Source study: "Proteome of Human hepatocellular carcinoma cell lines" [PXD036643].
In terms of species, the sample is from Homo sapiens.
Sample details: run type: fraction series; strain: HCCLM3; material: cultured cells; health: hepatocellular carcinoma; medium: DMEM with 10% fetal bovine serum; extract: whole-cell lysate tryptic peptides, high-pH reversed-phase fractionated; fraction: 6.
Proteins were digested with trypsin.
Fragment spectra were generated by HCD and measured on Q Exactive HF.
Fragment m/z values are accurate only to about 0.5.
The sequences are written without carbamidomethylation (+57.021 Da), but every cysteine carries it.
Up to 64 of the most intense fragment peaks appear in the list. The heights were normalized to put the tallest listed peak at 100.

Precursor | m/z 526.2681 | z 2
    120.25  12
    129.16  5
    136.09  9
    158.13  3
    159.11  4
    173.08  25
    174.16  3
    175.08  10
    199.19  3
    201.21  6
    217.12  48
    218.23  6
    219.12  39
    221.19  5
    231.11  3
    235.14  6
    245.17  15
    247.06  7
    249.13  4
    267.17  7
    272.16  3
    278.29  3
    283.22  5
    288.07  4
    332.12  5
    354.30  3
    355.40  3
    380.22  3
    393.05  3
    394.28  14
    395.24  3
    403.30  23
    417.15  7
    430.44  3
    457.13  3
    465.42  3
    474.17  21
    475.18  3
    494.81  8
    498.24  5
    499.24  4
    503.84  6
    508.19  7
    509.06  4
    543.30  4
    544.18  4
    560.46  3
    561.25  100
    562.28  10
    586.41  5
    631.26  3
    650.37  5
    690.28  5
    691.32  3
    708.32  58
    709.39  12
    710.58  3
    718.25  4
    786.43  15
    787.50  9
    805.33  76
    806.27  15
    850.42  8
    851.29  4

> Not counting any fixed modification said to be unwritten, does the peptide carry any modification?
The answer is no.

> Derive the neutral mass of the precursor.
Computed: 1050.522 Da. Method: (m/z − 1.00728) × 2.

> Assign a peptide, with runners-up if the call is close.
FVPFSGGGQR
Probability: 0.99
Also possible: none in contention

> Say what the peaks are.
{"561.25": "y(6)", "805.33": "y(8)", "708.32": "y(7)", "219.12": "a(2)", "403.30": "y(8)++", "474.17": "y(5)", "806.27": "y(8) isotope", "394.28": "y(8)-H2O++", "709.39": "y(7) isotope", "175.08": "y(1)", "562.28": "y(6) isotope", "417.15": "y(4)", "247.06": "b(2)", "690.28": "y(7)-H2O", "543.30": "y(6)-H2O", "457.13": "y(5)-NH3", "475.18": "y(5) isotope", "158.13": "y(1)-NH3"}

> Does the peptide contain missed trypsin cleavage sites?
None were missed.

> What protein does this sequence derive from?
Tether containing UBX domain for GLUT4 (ASPSCR1, Q9BZE9), residues 242 to 251.

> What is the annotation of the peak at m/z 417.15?
What appears at m/z 417.15 is y(4), namely the last 4 residues (GGQR), charge 1+.

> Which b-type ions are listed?
b2.